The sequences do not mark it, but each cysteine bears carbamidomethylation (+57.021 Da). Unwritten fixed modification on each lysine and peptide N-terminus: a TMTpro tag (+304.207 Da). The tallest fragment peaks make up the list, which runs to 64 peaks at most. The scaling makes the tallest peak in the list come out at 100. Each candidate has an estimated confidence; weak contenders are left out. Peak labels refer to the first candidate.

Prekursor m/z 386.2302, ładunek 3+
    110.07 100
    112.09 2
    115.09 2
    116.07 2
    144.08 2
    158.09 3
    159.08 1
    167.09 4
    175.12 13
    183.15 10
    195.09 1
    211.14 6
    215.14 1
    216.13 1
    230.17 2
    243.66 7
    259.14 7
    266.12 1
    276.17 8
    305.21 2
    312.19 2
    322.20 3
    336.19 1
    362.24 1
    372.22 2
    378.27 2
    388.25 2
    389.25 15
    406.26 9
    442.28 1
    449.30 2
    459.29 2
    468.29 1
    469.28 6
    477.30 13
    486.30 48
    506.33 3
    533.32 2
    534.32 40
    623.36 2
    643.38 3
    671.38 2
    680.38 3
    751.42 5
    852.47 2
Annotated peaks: 110.07 (Imm-H), 112.09 (Imm-R-NH3), 158.09 (y1-NH3), 167.09 (int(GH-CO)), 175.12 (y1), 183.15 (int(PL-CO)), 195.09 (int(GH)), 211.14 (int(PL)), 215.14 (int(LT)), 243.66 (y4++), 259.14 (y2-NH3), 266.12 (int(AGH)), 276.17 (y2), 305.21 (intact tag), 312.19 (int(PLT)), 336.19 (b4++), 372.22 (y3-NH3), 378.27 (a1), 389.25 (y3), 406.26 (b1), 449.30 (a2), 459.29 (b2-H2O), 468.29 (y4-H2O), 469.28 (y4-NH3), 477.30 (b2), 486.30 (y4), 506.33 (a3), 534.32 (b3), 623.36 (y5), 643.38 (a4), 671.38 (b4), 680.38 (y6), 751.42 (y7)
Match: TAGHPLTR
Conf.: 99%
Mods: only the fixed ones
Precursor mass error: +0.2 ppm
Protein: Tyrosine-protein phosphatase non-receptor type 7 (Ptpn7, Q8BUM3)
Protein's organism: Mus musculus
Precursor neutral mass: 1155.669 Da
Order not shown by the fragments: none

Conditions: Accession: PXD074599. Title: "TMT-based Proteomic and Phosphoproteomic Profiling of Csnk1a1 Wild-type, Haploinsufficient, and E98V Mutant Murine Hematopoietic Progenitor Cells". In terms of species, the sample is from Mus musculus. Sample details: material: hematopoietic progenitor cells; extract: total proteome; mixed genotypes: Csnk1a1 wild type, heterozygous floxed, haploinsufficient, E98V mutant; fraction: 28. Proteolysis: trypsin. The measurements used Orbitrap Exploris 480 as the mass spectrometer and HCD for fragmentation.